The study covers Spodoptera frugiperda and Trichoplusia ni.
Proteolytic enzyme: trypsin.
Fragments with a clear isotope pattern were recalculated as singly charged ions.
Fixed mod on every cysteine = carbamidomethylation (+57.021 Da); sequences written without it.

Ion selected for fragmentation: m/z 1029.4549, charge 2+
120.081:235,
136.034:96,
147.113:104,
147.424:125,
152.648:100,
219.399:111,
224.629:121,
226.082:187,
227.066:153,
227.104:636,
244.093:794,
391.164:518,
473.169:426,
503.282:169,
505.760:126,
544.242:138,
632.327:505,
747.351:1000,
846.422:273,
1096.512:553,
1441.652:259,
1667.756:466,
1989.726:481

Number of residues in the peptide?
Number of residues: 17.

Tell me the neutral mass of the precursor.
M = (m/z − 1.00728) × 2 = 2056.895 Da.

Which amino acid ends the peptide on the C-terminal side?
K (lysine).

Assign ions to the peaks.
mz,ion
147.113,y1 +K
503.282,y4 +NEI
632.327,y5 +E
747.351,y6 +N(deam)
846.422,y7 +V
1096.512,y9 +SY
1441.652,y12 +MDV
1667.756,y14 +PE
244.093,b2 +QD
391.164,b3 +F
226.082,b2-H2O
227.066,b2-NH3
227.104,internal-PE
473.169,internal-PEMD
120.081,imm(F)

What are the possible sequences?
QDFPEMDVSYVN(deam)ENEIK (confidence 99%)

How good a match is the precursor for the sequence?
Error in ppm: +0.8 (calculated m/z 1029.4541).

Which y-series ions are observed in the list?
y1, y4, y5, y6, y7, y9, y12 and y14.

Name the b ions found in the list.
b2 and b3.

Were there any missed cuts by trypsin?
Zero.